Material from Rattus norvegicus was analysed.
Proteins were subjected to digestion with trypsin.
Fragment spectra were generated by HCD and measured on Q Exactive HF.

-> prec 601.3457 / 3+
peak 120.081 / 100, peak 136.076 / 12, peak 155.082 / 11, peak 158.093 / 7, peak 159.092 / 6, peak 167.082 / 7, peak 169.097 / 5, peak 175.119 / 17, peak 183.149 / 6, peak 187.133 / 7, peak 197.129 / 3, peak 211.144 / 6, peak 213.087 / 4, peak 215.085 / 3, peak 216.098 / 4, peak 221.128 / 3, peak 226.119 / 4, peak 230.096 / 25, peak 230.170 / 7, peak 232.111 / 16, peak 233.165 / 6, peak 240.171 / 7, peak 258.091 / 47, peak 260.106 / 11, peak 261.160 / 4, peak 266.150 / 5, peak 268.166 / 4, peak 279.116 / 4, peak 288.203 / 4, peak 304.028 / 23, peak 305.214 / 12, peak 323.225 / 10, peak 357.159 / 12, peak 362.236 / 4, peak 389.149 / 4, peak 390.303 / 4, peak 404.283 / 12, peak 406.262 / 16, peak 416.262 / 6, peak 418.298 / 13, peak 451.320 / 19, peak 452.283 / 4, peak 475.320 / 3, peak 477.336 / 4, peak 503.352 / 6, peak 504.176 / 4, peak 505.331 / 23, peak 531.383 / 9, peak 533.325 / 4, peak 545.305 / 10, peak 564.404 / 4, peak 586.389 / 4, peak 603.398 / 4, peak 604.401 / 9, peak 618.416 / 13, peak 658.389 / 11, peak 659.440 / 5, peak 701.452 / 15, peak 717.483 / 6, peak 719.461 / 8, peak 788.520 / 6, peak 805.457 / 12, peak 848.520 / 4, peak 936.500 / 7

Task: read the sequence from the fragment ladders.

Precursor at m/z 601.3457 and 3+, hence neutral mass 1801.015 Da.

We read the y series from the C-terminus, starting from water plus a proton (19.018):
y1 175.119: +156.101 = R
y2 288.203: +113.084 = L/I
y3 416.262: +128.059 = Q
y4 545.305: +129.043 = E
y5 658.389: +113.084 = L/I
y6 805.457: +147.068 = F
y7 936.500: +131.043 = M
MH+ exceeds the last y ion by 865.52, corresponding to an unresolved gap

b series | from N-terminus | start H+ (1.007):
b1 406.262: +405.255 = T with the terminal +304.21
b2 505.331: +99.069 = V
b3 618.416: +113.085 = L/I
b4 719.461: +101.045 = T

From b 719.461, y 936.500 and the neutral mass: 147.07 = F

Match: [TMTpro]-TVLTFMFLEQLR, calculated mass 1801.013 Da. Telling L from I takes more than these masses.

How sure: 0.99
Peak labels: 120.081 imm. F; 505.331 b2; 175.119 y1; 406.262 b1; 701.452 b4-H2O; 618.416 b3; 305.214 whole tag; 805.457 y6; 658.389 y5; 545.305 y4; 719.461 b4; 936.500 y7; 158.093 y1-NH3; 416.262 y3; 477.336 a2; 848.520 b5-H2O; 288.203 y2